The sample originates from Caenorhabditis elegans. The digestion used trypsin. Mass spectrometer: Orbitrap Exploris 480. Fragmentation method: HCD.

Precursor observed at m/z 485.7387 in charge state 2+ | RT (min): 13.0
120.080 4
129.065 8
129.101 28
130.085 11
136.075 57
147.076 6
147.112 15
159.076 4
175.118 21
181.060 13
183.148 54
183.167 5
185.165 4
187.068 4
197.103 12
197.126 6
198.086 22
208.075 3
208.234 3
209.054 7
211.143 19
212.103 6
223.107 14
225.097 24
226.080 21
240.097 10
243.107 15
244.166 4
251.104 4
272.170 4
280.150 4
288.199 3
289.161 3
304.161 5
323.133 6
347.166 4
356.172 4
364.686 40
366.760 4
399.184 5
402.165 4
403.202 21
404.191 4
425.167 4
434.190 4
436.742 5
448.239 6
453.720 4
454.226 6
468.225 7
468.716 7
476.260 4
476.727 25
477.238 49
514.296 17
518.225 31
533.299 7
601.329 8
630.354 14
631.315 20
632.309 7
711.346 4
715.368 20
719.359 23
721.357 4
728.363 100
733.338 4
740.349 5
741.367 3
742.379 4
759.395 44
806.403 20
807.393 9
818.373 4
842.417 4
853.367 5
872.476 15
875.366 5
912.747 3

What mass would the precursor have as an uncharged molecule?
With 1.00728 as the proton mass, (m/z − 1.00728) × 2 = 969.463 Da.

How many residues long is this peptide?
Number of residues: 8.

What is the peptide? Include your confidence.
QNPLDNNR [99%]

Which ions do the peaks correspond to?
y1 (175.12), y2 (289.16), y3 (403.20), y4 (518.23), y5 (631.32), y6 (728.36), y6++ (364.69), y7 (842.42), b2 (243.11), y4-NH3++ (251.10), y6-NH3 (711.35), y6-NH3++ (356.17), b2-H2O (225.10), b2-NH3 (226.08), b3-NH3 (323.13), precursor-H2O++ (476.73)

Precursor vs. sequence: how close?
Expected m/z 485.7387; deviation 0.0 ppm.

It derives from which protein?
Protein simr-1 (simr-1, O01477), residues 356 to 363.